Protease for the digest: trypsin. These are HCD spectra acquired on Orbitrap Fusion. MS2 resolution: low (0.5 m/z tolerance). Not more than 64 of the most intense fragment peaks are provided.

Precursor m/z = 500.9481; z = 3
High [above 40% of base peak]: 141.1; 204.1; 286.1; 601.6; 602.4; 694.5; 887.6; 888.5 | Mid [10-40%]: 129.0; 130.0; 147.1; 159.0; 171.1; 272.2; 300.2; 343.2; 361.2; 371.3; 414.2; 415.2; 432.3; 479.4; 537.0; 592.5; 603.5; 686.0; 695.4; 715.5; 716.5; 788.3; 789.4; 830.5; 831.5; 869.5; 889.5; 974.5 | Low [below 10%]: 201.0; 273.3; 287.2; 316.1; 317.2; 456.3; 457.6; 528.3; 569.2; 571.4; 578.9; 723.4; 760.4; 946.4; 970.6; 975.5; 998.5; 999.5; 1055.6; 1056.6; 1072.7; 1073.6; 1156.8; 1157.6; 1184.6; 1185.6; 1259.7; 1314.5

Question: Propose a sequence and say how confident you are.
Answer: EGIEALVRGCRGLK - probable, 90% or IWELNRFQPIGK - outside chance, 5%
More than one peptide fits the precursor and some of the fragments.

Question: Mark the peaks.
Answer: {"y1 +K": 147.1, "y3 +GL": 317.2, "y10": 1072.7, "y10^2": 537.0, "y11^2 +E": 601.6, "b11": 1184.6, "y1-H2O": 129.0, "y4-NH3": 456.3, "y10-NH3": 1055.6, "b7-H2O": 694.5, "a3": 272.2, "a2 or y3^2": 159.0, "b3 or y3-NH3": 300.2, "y11-H2O^2 or b11^2": 592.5, "b7-H2O M+1": 695.4, "y10-NH3 M+1": 1056.6, "y10 M+1": 1073.6}

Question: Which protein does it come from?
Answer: F-box/LRR-repeat protein 2 (Fbxl2, Q8BH16), residues 172 to 185.